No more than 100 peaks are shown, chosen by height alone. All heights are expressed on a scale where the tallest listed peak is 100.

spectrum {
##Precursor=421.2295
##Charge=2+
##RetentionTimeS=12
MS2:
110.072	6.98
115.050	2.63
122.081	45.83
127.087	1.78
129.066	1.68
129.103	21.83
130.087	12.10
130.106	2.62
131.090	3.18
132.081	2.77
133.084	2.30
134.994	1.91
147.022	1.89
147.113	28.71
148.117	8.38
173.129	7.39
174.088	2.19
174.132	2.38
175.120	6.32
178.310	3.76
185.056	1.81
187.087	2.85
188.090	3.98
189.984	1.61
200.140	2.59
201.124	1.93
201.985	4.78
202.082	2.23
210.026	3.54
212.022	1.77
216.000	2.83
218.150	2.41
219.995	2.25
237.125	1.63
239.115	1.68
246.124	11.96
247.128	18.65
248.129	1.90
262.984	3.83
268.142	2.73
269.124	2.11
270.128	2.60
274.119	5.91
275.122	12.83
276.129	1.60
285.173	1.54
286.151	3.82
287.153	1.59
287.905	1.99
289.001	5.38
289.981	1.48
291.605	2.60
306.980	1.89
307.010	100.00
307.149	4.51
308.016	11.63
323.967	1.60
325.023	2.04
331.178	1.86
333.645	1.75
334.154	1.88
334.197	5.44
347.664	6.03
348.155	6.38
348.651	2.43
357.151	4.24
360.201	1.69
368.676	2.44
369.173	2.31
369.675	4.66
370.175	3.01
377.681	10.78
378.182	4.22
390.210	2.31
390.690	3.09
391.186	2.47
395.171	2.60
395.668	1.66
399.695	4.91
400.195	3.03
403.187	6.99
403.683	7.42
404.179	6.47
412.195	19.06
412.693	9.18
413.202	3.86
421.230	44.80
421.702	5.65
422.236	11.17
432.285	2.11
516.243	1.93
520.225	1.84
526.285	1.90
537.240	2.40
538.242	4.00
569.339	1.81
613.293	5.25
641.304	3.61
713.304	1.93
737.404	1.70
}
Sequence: NSAHTLAK (confidence 90%)
Monoisotopic mass: 840.4454 Da | Error: -1.1 ppm | Explained intensity: 23% | Bonds covered: 5 of 7 | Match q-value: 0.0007 | Residues whose order the peaks leave open: N1-S2, T5-L6
Peak annotations: 147.113 (y(1)), 218.150 (y(2)), 432.285 (y(4)), 569.339 (y(5)), 285.173 (y(5)^2), 202.082 (b(2)), 129.103 (y(1)-H2O), 130.087 (y(1)-NH3), 200.140 (y(2)-H2O), 201.124 (y(2)-NH3), 185.056 (b(2)-NH3), 174.088 (a(2)), 421.230 (parent^2), 110.072 (H immonium), 130.106 (y(1)-H2O iso1), 131.090 (y(1)-NH3 iso1), 148.117 (y(1) iso1)

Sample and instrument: The digesting enzyme was trypsin. Fragmentation was carried out by HCD, with Orbitrap Fusion Lumos as the instrument.